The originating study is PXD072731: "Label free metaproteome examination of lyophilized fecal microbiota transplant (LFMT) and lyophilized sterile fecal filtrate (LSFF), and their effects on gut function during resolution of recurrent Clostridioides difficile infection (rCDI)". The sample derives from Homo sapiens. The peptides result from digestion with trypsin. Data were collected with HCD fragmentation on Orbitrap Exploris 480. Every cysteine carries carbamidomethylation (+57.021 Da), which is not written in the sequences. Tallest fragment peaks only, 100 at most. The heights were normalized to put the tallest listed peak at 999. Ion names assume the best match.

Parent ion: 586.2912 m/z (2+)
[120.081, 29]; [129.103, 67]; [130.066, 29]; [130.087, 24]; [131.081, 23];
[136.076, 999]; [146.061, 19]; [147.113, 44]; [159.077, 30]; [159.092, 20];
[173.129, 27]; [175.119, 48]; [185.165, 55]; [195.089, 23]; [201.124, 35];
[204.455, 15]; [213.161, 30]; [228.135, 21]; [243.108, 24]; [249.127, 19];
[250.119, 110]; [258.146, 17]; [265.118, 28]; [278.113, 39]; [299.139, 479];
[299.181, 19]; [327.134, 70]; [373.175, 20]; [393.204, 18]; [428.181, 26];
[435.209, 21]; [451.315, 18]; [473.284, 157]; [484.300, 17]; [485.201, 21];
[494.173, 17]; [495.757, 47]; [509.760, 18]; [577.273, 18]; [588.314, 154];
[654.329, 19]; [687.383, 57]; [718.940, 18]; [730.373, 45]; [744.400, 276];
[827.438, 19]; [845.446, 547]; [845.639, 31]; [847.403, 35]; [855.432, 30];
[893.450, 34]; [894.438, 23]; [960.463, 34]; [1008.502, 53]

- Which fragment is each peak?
  175.119 y1 +R, 473.284 y4 +INA, 588.314 y5 +D, 687.383 y6 +V, 744.400 y7 +G, 845.446 y8 +T, 1008.502 y9 +Y, 327.134 b2 +YY, 428.181 b3 +T, 485.201 b4 +G, 827.438 y8-H2O, 495.757 y9-H2O(2+), 299.139 a2, 131.081 int(TG-CO), 159.077 int(TG), 228.135 int(IN), 258.146 int(TGV), 265.118 int(YT), 373.175 int(TGVD), 136.076 Y immonium

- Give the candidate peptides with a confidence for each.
  YYTGVDINAR
Confidence: near certain, 99%
Also possible: nothing close